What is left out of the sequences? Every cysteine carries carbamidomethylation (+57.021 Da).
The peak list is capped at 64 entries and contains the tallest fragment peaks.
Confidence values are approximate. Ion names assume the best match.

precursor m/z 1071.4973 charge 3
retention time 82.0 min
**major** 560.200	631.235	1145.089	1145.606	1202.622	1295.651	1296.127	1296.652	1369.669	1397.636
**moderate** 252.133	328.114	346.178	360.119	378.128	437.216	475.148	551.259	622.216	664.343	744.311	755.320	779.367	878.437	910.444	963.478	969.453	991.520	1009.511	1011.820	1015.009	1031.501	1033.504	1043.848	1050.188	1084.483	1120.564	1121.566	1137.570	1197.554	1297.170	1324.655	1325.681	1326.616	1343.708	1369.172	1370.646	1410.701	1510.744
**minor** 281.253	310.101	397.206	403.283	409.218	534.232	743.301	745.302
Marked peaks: 310.101 (b3-H2O) | 328.114 (b3) | 360.119 (internal-PDM[Oxidation]) | 475.148 (b4) | 622.216 (b5) | 664.343 (y11-H2O^2) | 910.444 (y7) | 969.453 (b16^2) | 1009.511 (y8) | 1015.009 (y17^2) | 1137.570 (y9) | 1145.089 (y19^2) | 1202.622 (y20^2) | 1295.651 (y21^2) | 1369.172 (y22^2) | 1369.669 (y22^2 iso1)
First choice: DPDM[Oxidation]FWDFLTLRPESAHQVCILFSDR with an M+1 precursor - very low, 35%; something else - medium, 65%
Observed mass: 3211.470 Da (M+1 peak)

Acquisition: Sample organism: Drosophila melanogaster. The sample: material: flight muscle. Peptides were produced with trypsin as the protease. Fragmentation by HCD; spectra measured on Q Exactive HF.